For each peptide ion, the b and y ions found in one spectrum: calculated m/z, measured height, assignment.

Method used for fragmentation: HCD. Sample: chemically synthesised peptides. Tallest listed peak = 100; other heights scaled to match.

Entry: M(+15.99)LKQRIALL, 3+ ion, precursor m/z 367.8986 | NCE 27
132.102	51	y1
245.186	3	y2
261.127	7	b2
337.194	25	b5++
393.736	25	b6++
429.255	100	b7++
485.797	31	b8++
673.381	1	b5
786.465	2	b6
857.503	15	b7

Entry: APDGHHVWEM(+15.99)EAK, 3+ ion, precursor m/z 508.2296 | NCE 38
147.113	62	y1
169.097	21	b2
218.150	100	y2
284.124	7	b3
341.146	2	b4
347.193	17	y3
357.670	2	b7++
450.709	3	b8++
478.204	11	b5
494.228	27	y4
515.230	6	b9++
523.242	21	y8++
591.772	9	y9++
620.282	16	y10++
623.271	31	y5
653.269	2	b11++
677.796	35	y11++
714.332	8	b7
726.322	9	y12++
809.350	66	y6
908.418	24	y7
1029.454	3	b9
1045.477	21	y8

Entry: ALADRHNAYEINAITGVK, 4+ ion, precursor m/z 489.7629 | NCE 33
147.113	18	y1
185.128	9	b2
202.629	3	y4++
246.181	7	y2
259.171	2	y5++
303.203	15	y3
389.701	13	b7++
404.250	71	y4
425.220	32	b8++
506.752	20	b9++
517.334	22	y5
527.294	2	b5
571.273	100	b10++
588.372	15	y6
627.815	20	b11++
664.353	4	b6
684.836	26	b12++
702.414	9	y7
720.355	14	b13++
778.395	4	b7
849.433	6	b8
1012.496	3	b9
1141.538	5	b10

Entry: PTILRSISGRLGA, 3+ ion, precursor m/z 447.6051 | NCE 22
199.108	14	b2
280.661	1	y6++
291.192	2	b5++
312.192	1	b3
334.708	2	b6++
391.250	5	b7++
434.766	1	b8++
458.770	3	y9++
473.283	2	y5
515.312	18	y10++
541.327	1	b10++
560.315	10	y6
571.854	75	y11++
622.378	100	y12++
668.409	1	b6
760.431	1	y8